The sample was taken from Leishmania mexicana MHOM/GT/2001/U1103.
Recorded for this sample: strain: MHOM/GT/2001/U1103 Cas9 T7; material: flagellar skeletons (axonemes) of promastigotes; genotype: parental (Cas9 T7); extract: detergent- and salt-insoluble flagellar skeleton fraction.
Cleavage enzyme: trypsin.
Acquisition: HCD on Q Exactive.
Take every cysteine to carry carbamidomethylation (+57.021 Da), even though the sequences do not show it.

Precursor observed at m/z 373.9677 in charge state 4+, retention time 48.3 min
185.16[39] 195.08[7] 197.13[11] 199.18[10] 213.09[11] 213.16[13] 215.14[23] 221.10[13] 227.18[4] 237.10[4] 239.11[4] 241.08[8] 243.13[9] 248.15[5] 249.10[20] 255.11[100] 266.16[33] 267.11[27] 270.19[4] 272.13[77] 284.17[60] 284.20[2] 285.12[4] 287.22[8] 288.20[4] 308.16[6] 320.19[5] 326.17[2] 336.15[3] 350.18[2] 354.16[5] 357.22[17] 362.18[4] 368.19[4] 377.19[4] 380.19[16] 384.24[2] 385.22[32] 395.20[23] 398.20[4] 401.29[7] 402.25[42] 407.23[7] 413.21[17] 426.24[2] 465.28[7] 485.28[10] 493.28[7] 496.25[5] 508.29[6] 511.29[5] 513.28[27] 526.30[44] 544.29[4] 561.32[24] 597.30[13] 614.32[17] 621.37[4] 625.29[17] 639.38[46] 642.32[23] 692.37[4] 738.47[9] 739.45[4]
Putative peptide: DRLQELVLLEHK
ID confidence: very strong
Elemental formula: C66H113N19O20
Monoisotopic mass: 1491.8409 Da
Precursor mass error: +0.5 ppm
Matched intensity: 76%
From protein: Uncharacterized protein (LMXM_31_0350, E9B2F6)
Location: 102-113
Organism: Leishmania mexicana
Order not fixed by the main ion series: D1-R2, L6-V7, H11-K12
Peak annotations: 284.17 (y_2), 413.21 (y_3), 526.30 (y_4), 639.38 (y_5), 320.19 (y_5++), 272.13 (b_2), 385.22 (b_3), 513.28 (b_4), 642.32 (b_5), 266.16 (y_2-H2O), 395.20 (y_3-H2O), 508.29 (y_4-H2O), 621.37 (y_5-H2O), 255.11 (b_2-NH3), 368.19 (b_3-NH3), 496.25 (b_4-NH3), 625.29 (b_5-NH3), 357.22 (a_3), 485.28 (a_4), 614.32 (a_5), 185.16 (internal-LV-CO), 199.18 (internal-LL-CO), 213.16 (internal-LV), 215.14 (internal-EL-CO), 227.18 (internal-LL), 239.11 (internal-EH-CO), 243.13 (internal-EL), 249.10 (internal-EH-H2O), 267.11 (internal-EH), 270.19 (internal-RL), 362.18 (internal-LEH-H2O), 380.19 (internal-LEH), 493.28 (internal-LLEH)